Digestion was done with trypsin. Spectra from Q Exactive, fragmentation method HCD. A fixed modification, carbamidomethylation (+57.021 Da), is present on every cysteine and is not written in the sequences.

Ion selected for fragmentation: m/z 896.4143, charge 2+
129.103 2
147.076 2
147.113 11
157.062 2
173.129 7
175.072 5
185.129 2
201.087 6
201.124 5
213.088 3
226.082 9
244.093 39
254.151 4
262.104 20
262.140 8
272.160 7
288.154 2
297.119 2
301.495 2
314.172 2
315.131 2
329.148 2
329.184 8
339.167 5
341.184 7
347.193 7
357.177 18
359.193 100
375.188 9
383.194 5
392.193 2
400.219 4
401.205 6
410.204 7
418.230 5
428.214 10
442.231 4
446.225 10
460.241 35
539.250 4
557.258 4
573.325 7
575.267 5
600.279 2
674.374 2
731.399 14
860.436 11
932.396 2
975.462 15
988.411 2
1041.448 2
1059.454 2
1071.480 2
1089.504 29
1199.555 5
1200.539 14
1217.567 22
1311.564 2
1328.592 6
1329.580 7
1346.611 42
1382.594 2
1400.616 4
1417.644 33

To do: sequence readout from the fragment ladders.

The precursor ion at m/z 896.4143 carries charge 2+, so its neutral mass is 1790.814 Da.

The y series is read from the C-terminus and starts from water plus a proton (19.018):
y1 147.113: +128.095 = K
y2 262.140: +115.027 = D
y3 359.193: +97.053 = P
y4 460.241: +101.048 = T
y5 573.325: +113.084 = L/I
y6 674.374: +101.049 = T
y7 731.399: +57.025 = G
y8 860.436: +129.037 = E
y9 975.462: +115.026 = D
y10 1089.504: +114.042 = N
y11 1217.567: +128.063 = Q
y12 1346.611: +129.044 = E
y13 1417.644: +71.033 = A
Last y ion to whole peptide (MH+): 374.18 = a gap, left open

b ladder, read from the N-terminal end, beginning with a proton (1.007):
b2 175.072: +174.065 = tentatively S + S
b3 262.104: +87.032 = S
b4 375.188: +113.084 = L/I
b5 446.225: +71.037 = A
b6 575.267: +129.042 = E
b? 932.396: +357.129 = a gap, left open

Together the steps give [gap 174.065]SLAEQNDEGTLTPDK, with each open stretch written as its mass. Any L could be I.

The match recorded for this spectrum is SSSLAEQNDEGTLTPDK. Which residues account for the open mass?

174.065: SS, 174.064 by calculation
The whole peptide comes to 1790.817 Da, against 1790.814 measured.

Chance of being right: 0.99
Marked peaks:
mz,ion
359.193,y(3)
1346.611,y(12)
244.093,b(3)-H2O
460.241,y(4)
1417.644,y(13)
1089.504,y(10)
1217.567,y(11)
262.104,b(3)
357.177,b(4)-H2O
975.462,y(9)
731.399,y(7)
1200.539,y(11)-NH3
147.113,y(1)
860.436,y(8)
446.225,b(5)
428.214,b(5)-H2O
375.188,b(4)
262.140,y(2)
272.160,int. SLA
347.193,a(4)
341.184,y(3)-H2O
1329.580,y(12)-NH3
573.325,y(5)
173.129,int. SL-CO
201.087,int. AE
1328.592,y(12)-H2O
401.205,int. SLAE
175.072,b(2)
201.124,int. SL
1199.555,y(11)-H2O
575.267,b(6)
418.230,a(5)
557.258,b(6)-H2O
442.231,y(4)-H2O
254.151,int. SLA-H2O
1400.616,y(13)-NH3
213.088,int. PD
329.148,int. AEQ
185.129,int. LA
157.062,b(2)-H2O
129.103,y(1)-H2O
314.172,int. LAE
932.396,b(9)
147.076,a(2)
600.279,y(11)-H2O²⁺
288.154,int. SSL
674.374,y(6)